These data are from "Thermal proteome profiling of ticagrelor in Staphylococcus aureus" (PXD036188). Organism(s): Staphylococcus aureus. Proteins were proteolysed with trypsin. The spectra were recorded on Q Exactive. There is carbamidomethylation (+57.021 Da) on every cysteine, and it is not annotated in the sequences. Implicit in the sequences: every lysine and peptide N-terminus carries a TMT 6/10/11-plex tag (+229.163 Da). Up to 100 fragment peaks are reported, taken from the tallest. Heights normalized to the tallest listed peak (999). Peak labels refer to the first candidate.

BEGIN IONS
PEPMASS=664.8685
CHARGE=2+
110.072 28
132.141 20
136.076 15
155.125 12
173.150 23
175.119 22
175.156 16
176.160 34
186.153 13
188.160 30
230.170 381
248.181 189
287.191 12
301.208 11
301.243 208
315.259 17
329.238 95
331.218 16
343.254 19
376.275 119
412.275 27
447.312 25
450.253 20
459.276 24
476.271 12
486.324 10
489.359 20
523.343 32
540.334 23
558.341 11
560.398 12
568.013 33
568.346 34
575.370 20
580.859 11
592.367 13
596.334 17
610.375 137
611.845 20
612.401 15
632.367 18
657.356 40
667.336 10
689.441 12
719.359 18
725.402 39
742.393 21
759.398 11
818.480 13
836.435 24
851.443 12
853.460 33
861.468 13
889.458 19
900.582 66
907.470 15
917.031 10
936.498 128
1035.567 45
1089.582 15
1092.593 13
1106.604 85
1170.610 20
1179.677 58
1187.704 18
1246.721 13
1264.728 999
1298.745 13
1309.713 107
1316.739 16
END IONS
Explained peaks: 230.170 is cleaved tag; 301.243 is a1; 329.238 is b1; 376.275 is y1; 412.275 is b2-CH4SO; 476.271 is b2; 523.343 is y2; 540.334 is b3-CH4SO; 592.367 is y3-H2O; 610.375 is y3; 719.359 is b4; 725.402 is y4; 742.393 is b5-CH4SO; 836.435 is y5-NH3; 853.460 is y5; 889.458 is b6-CH4SO; 936.498 is y6-CH4SO
Putative peptide: VM[Oxidation]QDSFK
Reliability: 0.99
PTMs: oxidation on M2
Precursor mass error: +1.0 ppm
Explained intensity: 36%
Protein's organism: Staphylococcus aureus
Observed mass: 1327.722 Da
Residues the ladder does not order: none